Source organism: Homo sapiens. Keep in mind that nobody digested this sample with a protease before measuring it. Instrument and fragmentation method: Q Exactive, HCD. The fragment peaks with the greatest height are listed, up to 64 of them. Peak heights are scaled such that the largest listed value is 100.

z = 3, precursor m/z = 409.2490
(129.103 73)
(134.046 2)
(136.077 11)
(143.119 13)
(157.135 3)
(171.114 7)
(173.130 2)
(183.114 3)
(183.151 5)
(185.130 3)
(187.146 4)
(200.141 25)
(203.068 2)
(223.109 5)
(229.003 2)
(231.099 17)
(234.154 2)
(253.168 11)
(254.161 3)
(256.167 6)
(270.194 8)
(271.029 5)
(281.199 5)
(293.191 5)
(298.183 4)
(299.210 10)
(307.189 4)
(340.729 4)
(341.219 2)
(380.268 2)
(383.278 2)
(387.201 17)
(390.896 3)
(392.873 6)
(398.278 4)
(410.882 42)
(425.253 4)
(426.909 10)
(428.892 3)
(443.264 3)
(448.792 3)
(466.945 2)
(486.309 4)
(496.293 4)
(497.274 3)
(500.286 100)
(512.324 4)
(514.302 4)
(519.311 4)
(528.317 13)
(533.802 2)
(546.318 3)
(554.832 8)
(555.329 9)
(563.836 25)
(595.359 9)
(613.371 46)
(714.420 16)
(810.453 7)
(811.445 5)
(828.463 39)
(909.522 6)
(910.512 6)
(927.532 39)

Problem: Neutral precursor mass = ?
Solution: Mass (neutral) 1224.725 Da, computed as (m/z − 1.00728) × 3.

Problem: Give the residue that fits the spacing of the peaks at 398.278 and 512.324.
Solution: Measured gap 114.046 versus residue mass 114.043: a match to asparagine (N).

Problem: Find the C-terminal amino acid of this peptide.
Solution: That is aspartate (D).

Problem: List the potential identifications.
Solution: VAKVNTLIRPD
Certainty: 99%

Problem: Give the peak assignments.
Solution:
y4: 500.286
b6: 613.371
y8: 927.532
y7: 828.463
y10²⁺: 563.836
int(AK): 200.141
y3: 387.201
y2: 231.099
y6: 714.420
y9²⁺: 528.317
a2: 143.119
b3: 299.210
b6-H2O: 595.359
y10-NH3²⁺: 555.329
int(IR): 270.194
y10-H2O²⁺: 554.832
y7-H2O: 810.453
b2: 171.114
y8-NH3: 910.512
y8-H2O: 909.522
b3-H2O: 281.199
b6-H2O²⁺: 298.183
y9-H2O²⁺: 519.311
b4: 398.278
b6²⁺: 307.189
b5: 512.324
int(KVNT): 443.264
int(RP): 254.161
y1: 134.046
b4-H2O: 380.268
int(LIR): 383.278

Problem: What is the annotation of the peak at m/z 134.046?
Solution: m/z 134.046 is assigned as y1, that is, the last residue (D), charge 1+.

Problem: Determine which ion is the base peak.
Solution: m/z 500.286 is y4: the last 4 residues (IRPD), charge 1+.